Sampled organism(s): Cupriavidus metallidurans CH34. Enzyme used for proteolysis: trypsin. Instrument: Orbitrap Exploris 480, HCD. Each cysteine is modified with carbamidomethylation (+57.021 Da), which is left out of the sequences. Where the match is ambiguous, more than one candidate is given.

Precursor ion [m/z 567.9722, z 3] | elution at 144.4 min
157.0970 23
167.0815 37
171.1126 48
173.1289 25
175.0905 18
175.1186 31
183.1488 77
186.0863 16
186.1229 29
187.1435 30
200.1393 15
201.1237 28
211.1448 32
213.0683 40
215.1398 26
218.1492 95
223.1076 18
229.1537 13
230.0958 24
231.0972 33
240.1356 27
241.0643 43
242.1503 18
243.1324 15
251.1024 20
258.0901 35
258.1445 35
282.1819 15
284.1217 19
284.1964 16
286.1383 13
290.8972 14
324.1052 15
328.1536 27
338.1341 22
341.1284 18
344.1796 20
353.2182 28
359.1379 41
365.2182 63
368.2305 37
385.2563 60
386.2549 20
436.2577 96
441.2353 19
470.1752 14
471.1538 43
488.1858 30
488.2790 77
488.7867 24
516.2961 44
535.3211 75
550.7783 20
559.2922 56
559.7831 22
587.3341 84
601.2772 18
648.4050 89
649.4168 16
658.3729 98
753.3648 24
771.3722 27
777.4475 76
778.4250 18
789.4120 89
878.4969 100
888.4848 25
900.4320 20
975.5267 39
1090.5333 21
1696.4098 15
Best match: GVTLAGIDSVMAAMPLR [very strong]
Mods: none
Formula: C73H128N20O22S2
Calculated mass: 1700.8953 Da
Mass error: -0.3 ppm
Bonds covered: 11 of 16
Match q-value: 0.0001
Residues whose order the peaks leave open: G1-V2, L4-I7, P15-L16
Ion assignments: b_2 = 157.0970; y_1 = 175.1186; b_3-H2O = 240.1356; internal LAG = 242.1503; b_3 = 258.1445; internal GID = 286.1383; b_4-H2O = 353.2182; y_3-NH3 = 368.2305; y_3 = 385.2563; y_4 = 516.2961; y_5 = 587.3341; y_6 = 658.3729; y_7 = 789.4120; y_8 = 888.4848; y_9 = 975.5267; y_10 = 1090.5333